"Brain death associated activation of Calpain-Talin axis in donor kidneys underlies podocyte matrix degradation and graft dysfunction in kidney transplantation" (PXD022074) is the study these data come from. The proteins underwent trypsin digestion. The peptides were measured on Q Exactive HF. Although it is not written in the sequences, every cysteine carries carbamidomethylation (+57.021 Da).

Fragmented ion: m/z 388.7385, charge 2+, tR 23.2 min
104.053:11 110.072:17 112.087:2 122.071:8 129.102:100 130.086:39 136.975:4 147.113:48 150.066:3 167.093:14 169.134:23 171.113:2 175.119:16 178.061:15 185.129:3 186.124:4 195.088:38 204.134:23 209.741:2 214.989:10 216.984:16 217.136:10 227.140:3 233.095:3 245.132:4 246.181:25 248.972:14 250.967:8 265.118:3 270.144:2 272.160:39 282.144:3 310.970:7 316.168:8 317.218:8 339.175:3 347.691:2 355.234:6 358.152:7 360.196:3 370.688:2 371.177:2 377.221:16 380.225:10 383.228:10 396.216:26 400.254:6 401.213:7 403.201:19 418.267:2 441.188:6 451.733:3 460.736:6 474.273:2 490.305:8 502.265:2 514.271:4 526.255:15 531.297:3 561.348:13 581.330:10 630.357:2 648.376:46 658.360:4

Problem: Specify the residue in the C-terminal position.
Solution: That is lysine (K).

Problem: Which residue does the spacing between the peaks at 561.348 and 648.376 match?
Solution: The interval measures 87.028 and matches serine (S), residue mass 87.032.

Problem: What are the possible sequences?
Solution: KSAIMVK
Estimated confidence: 99%

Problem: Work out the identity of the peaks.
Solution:
mz,ion
104.053,M immonium
129.102,y1-H2O
130.086,y1-NH3
147.113,y1
246.181,y2
270.144,b3-NH3
272.160,internal SAI
316.168,internal AIM
360.196,y3-NH3
377.221,y3
380.225,p-NH3 2+
383.228,b4-NH3
400.254,b4
403.201,internal SAIM
490.305,y4
514.271,b5-NH3
531.297,b5
561.348,y5
630.357,b6
648.376,y6

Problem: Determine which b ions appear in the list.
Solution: b4, b5 and b6.

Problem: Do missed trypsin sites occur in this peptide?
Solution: 1, on the C-terminal side of K1.